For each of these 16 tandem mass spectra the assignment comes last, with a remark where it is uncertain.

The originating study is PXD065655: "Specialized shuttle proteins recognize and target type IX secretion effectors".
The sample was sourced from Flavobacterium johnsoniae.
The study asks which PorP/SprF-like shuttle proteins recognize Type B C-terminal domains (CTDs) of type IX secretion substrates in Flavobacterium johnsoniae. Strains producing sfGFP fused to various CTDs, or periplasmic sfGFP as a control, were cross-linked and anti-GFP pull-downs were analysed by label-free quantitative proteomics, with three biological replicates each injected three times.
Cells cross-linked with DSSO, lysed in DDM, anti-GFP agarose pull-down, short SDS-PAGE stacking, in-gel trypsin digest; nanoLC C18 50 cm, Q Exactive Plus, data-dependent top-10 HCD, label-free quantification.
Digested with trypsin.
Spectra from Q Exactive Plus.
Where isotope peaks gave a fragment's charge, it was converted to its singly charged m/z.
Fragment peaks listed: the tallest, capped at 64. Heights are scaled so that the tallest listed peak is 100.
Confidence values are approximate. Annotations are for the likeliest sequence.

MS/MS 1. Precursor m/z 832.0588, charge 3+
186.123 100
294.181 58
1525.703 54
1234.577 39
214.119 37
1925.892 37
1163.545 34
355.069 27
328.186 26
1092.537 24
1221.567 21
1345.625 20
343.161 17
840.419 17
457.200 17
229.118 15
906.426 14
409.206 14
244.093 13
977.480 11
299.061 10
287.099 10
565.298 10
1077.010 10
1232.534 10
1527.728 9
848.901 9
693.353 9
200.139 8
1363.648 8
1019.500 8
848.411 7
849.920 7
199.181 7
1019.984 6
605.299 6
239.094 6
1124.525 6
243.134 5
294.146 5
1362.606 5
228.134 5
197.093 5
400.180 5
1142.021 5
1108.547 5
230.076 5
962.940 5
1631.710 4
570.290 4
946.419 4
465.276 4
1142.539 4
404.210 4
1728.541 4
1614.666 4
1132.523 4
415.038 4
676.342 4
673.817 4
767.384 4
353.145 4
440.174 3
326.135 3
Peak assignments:
294.18	y2 +FK
409.21	y3 +D
565.30	y5 +GV
693.35	y6 +Q
840.42	y7 +F
977.48	y8 +H
1163.55	y10 +GE
1234.58	y11 +A
1525.70	y13 +YQ
848.41	y15^2+ +GL
962.94	y17^2+ +NN(+0.98)
214.12	b2 +NV
343.16	b3 +E
457.20	b4 +N
570.29	b5 +I
1132.52	b10
1345.63	y12-NH3
197.09	b2-NH3
326.14	b3-NH3
440.17	b4-NH3
186.12	a2
200.14	internal-NI-CO
228.13	internal-NI
229.12	internal-VE
230.08	internal-NN(+0.98)
244.09	internal-EN
287.10	internal-NN(+0.98)G
400.18	internal-INN(+0.98)G
Best hit: NVENINN(+0.98)GLYQAGEHFQGVDFK
Confidence: high, 85%
Could also be: NVENIN(+0.98)NGLYQAGEHFQGVDFK [very low, 10%]
Positional isomers that this scan does not fully resolve.

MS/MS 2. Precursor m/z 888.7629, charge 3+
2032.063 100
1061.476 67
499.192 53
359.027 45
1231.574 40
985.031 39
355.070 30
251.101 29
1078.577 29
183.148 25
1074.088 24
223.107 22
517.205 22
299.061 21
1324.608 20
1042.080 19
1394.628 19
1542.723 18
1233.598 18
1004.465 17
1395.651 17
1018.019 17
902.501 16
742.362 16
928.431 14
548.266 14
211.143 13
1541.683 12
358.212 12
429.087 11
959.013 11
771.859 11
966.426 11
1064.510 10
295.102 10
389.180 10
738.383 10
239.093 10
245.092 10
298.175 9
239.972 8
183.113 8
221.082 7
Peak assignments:
742.36	y6
1004.47	y8 +FD
1061.48	y9 +G
1231.57	y11 +GI
1394.63	y12 +Y
1541.68	y13 +F
928.43	y17^2+
251.10	b2 +SY
548.27	b5 +SPL
223.11	a2
298.18	internal-SPL
358.21	internal-PLF
Best hit: SYSPLFLSGGIFYGIGFDTQHNSR at M+1
Confidence: high, 90%
Could also be: none close

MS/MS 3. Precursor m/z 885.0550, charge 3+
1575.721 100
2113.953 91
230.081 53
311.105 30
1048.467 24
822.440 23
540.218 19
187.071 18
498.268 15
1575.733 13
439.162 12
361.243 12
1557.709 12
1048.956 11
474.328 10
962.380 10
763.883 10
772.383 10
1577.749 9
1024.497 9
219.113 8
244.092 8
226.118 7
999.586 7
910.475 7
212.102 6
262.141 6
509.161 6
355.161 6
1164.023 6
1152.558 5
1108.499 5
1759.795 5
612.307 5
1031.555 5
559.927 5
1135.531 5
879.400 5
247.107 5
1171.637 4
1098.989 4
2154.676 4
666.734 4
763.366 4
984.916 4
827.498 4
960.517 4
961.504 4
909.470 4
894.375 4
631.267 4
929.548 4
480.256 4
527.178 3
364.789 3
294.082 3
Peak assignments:
262.14	y2 +DK
498.27	y4 +HV
612.31	y5 +N
822.44	y7 +PI
909.47	y8 +S
1024.50	y9 +N(+0.98)
1152.56	y10 +Q
1759.80	y16
2113.95	y19 +PQE
311.11	b2 +YM(+15.99)
439.16	b3 +Q
540.22	b4 +T
894.38	b7 +PQE
480.26	y4-H2O
1135.53	y10-NH3
1557.71	y14-NH3
1048.47	y19-H2O^2+
1048.96	y19-NH3^2+
1098.99	y20-H2O^2+
247.11	b2-CH4SO
226.12	internal-PQ
244.09	internal-EN
355.16	internal-PQE
Best hit: YM(+15.99)QTPQENASGYDQN(+0.98)SPINHVDK
Confidence: high, 95%
Could also be: none close

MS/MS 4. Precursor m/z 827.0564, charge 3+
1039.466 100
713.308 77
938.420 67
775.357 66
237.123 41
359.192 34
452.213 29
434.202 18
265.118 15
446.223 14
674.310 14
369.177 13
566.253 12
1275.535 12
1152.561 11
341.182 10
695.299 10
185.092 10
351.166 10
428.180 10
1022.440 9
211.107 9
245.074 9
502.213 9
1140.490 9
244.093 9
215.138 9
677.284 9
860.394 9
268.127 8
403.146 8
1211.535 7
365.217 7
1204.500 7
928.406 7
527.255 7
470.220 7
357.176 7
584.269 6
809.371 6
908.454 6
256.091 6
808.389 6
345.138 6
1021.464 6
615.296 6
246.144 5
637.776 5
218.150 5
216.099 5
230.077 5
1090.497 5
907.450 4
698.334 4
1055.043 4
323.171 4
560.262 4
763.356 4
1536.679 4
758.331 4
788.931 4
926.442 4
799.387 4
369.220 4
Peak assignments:
359.19	y3 +PDK
446.22	y4 +S
560.26	y5 +N
674.31	y6 +N
775.36	y7 +T
938.42	y8 +Y
1039.47	y9 +T
1152.56	y10 +I
211.11	b2 +LN(-17.03)
268.13	b3 +G
369.18	b4 +T
470.22	b5 +T
584.27	b6 +N
713.31	b7 +E
341.18	y3-H2O
758.33	y7-NH3
1021.46	y9-H2O
1022.44	y9-NH3
1536.68	y14-H2O
351.17	b4-H2O
452.21	b5-H2O
566.25	b6-H2O
695.30	b7-H2O
808.39	b8-H2O
809.37	b8-NH3
907.45	b9-H2O
185.09	internal-SP
215.14	internal-IT
216.10	internal-TN
237.12	internal-TY-CO
244.09	internal-NE
245.07	internal-DE
256.09	internal-N(-17.03)GT
265.12	internal-TY
345.14	internal-TNE
357.18	internal-NEI
403.15	internal-GTDE
Best hit: LN(-17.03)GTTNEIVGTDEITYTNNSPDK
Confidence: moderate, 70%
Could also be: anything else [very low, 30%]

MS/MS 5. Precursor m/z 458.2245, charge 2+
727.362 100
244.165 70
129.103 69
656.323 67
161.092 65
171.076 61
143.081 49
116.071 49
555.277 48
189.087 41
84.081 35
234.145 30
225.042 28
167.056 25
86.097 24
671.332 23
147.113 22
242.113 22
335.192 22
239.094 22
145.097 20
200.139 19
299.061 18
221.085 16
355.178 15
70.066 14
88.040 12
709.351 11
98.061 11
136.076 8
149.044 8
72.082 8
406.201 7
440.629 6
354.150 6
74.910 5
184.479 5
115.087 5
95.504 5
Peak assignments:
147.11	y1 +K
234.15	y2 +S
335.19	y3 +T
555.28	y5 +GY
656.32	y6 +T
727.36	y7 +A
189.09	b2 +ST
129.10	y1-H2O
709.35	y7-H2O
355.18	y7-H2O^2+
171.08	b2-H2O
242.11	b3-H2O
161.09	a2
84.08	imm(K-NH3)
136.08	imm(Y)
Best hit: STATGYTSK
Confidence: very high, 99%
Could also be: none close

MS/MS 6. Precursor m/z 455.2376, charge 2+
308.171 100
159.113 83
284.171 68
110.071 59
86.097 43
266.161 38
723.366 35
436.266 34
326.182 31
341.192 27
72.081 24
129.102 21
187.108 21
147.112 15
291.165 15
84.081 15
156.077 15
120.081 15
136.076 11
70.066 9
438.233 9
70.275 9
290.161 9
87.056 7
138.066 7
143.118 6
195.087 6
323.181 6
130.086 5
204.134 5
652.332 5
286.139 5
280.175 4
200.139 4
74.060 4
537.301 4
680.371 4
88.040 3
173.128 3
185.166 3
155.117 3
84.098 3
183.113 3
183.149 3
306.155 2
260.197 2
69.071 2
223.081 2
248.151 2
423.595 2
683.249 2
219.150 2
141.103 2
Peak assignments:
147.11	y1 +K
204.13	y2 +G
291.17	y3 +S
438.23	y4 +F
537.30	y5 +V
652.33	y6 +D
723.37	y7 +A
187.11	b2 +SV
129.10	y1-H2O
130.09	y1-NH3
159.11	a2
286.14	internal-VAD
72.08	imm(V)
84.08	imm(K-NH3)
88.04	imm(D)
120.08	imm(F)
Best hit: SVADVFSGK
Confidence: very high, 99%
Could also be: none close

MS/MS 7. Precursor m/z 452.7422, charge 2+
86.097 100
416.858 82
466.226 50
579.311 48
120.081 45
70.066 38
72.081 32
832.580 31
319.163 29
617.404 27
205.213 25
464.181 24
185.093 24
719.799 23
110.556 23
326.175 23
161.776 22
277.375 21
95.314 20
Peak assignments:
319.16	y3 +GDK
466.23	y4 +F
579.31	y5 +I
326.18	b3 +DPI
185.09	a2
70.07	imm(P)
86.10	imm(L/I)
120.08	imm(F)
Best hit: DPIIFGDK
Confidence: low, 50%
Could also be: anything else [low, 50%]

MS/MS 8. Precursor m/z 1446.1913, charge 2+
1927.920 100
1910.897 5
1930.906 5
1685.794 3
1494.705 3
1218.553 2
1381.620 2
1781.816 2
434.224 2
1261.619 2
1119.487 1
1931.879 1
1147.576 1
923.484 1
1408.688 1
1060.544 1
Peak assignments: nothing assigned
Best hit: not identified

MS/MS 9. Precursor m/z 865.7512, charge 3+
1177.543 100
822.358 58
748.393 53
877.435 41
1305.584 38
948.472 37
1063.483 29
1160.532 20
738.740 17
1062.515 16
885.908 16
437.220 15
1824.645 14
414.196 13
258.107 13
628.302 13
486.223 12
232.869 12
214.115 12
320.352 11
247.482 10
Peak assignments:
748.39	y7
877.44	y8 +E
948.47	y9 +A
1062.52	y10 +N
1177.54	y11 +N(+0.98)
258.11	internal-QE
Best hit: LQEADAVVGPFYQN(+0.98)NAESTANSLR
Confidence: low, 60%
Could also be: LQEADAVVGPFYQNN(+0.98)AESTANSLR [very low, 25%]
Positional isomers that this scan does not fully resolve.

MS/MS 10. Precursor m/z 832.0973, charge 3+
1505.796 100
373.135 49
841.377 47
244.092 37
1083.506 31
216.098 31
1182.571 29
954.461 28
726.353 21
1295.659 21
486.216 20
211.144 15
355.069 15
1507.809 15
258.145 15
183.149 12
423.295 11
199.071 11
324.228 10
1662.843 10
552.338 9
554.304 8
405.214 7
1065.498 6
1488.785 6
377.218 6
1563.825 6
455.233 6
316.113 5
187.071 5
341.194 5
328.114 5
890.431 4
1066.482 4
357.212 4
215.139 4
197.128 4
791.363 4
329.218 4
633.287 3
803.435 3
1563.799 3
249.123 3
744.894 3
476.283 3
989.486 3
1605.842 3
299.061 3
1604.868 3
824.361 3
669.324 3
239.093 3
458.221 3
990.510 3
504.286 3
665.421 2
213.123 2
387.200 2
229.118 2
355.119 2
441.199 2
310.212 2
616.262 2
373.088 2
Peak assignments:
341.19	y3 +GHK
455.23	y4 +N
554.30	y5 +V
669.32	y6 +D
726.35	y7 +G
841.38	y8 +D
954.46	y9 +L
1083.51	y10 +E
1182.57	y11 +V
1295.66	y12 +L
1505.80	y14 +PI
1604.87	y15 +V
244.09	b2 +(+57.02)-GE
373.14	b3 +E
486.22	b4 +L
633.29	b5 +F
791.36	b7 +TG
890.43	b8 +V
989.49	b9 +V
824.36	y8-NH3
1065.50	y10-H2O
1066.48	y10-NH3
1488.79	y14-NH3
744.89	y14-NH3^2+
355.12	b3-H2O
216.10	a2
458.22	a4
183.15	internal-PI-CO
197.13	internal-VP
211.14	internal-PI
229.12	internal-VE
249.12	internal-FT
258.15	internal-TGV
310.21	internal-VPI
324.23	internal-PIL
357.21	internal-TGVV
405.21	internal-FTGV
423.30	internal-VPIL
552.34	internal-PILVE
665.42	internal-PILVEL
Best hit: (+57.02)-GEELFTGVVPILVELDGDVNGHK
Confidence: moderate, 65%
Could also be: anything else [very low, 35%]

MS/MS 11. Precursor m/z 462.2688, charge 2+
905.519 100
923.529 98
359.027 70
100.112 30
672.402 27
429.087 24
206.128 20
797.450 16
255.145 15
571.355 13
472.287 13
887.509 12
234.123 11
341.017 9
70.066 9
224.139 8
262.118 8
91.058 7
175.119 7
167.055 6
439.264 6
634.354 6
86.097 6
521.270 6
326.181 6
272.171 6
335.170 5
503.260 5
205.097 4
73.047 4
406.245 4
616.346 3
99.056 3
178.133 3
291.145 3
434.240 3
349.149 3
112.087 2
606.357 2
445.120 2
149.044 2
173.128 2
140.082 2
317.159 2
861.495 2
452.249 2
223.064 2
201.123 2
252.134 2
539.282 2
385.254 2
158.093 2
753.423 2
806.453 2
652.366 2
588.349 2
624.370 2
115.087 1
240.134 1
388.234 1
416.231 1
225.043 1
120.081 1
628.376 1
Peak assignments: nothing assigned
Best hit: none found

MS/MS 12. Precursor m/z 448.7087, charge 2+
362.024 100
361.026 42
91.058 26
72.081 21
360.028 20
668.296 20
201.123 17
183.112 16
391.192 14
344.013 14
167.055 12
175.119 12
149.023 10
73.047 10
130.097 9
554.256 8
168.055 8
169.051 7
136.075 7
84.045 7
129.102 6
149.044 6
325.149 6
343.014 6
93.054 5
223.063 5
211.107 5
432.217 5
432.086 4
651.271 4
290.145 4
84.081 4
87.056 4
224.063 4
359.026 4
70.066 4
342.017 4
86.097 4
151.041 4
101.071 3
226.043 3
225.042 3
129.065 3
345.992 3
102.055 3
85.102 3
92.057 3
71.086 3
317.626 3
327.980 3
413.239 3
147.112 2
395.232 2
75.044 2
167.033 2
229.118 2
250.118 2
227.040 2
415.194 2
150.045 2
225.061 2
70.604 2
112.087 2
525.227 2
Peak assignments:
175.12	y1 +R
290.15	y2 +D
391.19	y3 +T
554.26	y4 +Y
668.30	y5 +N
229.12	b2 +EV
651.27	y5-NH3
211.11	b2-H2O
325.15	b3-H2O
102.06	a1
201.12	a2
72.08	imm(V)
84.05	imm(E-H2O)
87.06	imm(N)
112.09	imm(R-NH3)
136.08	imm(Y)
Best hit: EVNYTDR
Confidence: very high, 99%
Could also be: none close

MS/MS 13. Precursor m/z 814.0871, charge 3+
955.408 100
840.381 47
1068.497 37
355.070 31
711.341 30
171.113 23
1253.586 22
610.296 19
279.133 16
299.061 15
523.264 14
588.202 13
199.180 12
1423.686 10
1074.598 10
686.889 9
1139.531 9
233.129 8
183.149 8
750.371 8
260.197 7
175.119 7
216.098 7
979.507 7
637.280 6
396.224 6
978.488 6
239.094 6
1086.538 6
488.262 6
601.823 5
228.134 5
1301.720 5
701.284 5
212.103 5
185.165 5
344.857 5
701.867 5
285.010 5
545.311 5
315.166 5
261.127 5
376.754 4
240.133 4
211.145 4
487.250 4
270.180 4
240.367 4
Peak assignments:
175.12	y1 +R
523.26	y4 +GYQ
610.30	y5 +S
711.34	y6 +T
840.38	y7 +E
955.41	y8 +D
1068.50	y9 +L
1139.53	y10 +A
1253.59	y11 +N
1423.69	y13 +GI
171.11	b2 +VA
270.18	b3 +V
1074.60	b11
1301.72	b13 +IN
686.89	b14^2+ +A
396.22	b5-H2O
979.51	b20-NH3^2+
228.13	internal-IN
315.17	internal-AVGS
Best hit: VAVGSVAK(+57.02)TFGINALDETSGYQR
Confidence: moderate, 65%
Could also be: anything else [very low, 35%]

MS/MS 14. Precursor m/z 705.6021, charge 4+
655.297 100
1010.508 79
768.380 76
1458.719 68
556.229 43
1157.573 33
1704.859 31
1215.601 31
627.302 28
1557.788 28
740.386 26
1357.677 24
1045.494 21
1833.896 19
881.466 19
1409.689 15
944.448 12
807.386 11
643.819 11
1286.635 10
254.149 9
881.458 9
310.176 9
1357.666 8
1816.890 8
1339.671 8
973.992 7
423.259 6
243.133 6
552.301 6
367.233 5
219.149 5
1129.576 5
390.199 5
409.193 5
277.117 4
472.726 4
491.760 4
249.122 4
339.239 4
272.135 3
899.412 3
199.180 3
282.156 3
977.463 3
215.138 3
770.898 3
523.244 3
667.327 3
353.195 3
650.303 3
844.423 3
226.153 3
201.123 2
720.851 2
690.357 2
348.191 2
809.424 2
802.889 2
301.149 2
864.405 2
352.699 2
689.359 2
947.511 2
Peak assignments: nothing assigned
Best hit: no reliable match

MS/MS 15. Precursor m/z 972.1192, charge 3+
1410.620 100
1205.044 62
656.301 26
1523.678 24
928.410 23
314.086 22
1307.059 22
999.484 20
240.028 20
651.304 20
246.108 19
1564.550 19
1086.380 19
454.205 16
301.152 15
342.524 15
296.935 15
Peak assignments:
651.30	y5
1410.62	y11
1523.68	y12 +L
1205.04	y20^2+
246.11	b3 +TGS
301.15	internal-GDK
Best hit: TGSFISSTFYGDKLPDW(+31.99)VTEFNNEK
Confidence: very low, 35%
Could also be: anything else [moderate, 65%]

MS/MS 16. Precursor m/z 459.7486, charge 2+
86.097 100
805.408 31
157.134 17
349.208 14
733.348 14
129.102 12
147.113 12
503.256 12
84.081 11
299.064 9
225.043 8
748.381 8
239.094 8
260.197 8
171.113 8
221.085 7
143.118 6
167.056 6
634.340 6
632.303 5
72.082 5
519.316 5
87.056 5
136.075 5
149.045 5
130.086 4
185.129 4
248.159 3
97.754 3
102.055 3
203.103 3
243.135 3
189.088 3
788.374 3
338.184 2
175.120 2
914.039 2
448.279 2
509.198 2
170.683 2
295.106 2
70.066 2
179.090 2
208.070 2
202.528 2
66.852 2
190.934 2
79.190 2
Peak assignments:
147.11	y1 +K
248.16	y2 +T
349.21	y3 +T
448.28	y4 +V
519.32	y5 +A
634.34	y6 +N(+0.98)
748.38	y7 +N
805.41	y8 +G
171.11	b2 +LG
129.10	y1-H2O
130.09	y1-NH3
788.37	y8-NH3
143.12	a2
203.10	internal-TT
72.08	imm(V)
84.08	imm(K-NH3)
86.10	imm(L/I)
87.06	imm(N)
Best hit: LGNN(+0.98)AVTTK
Confidence: very high, 98%
Could also be: none close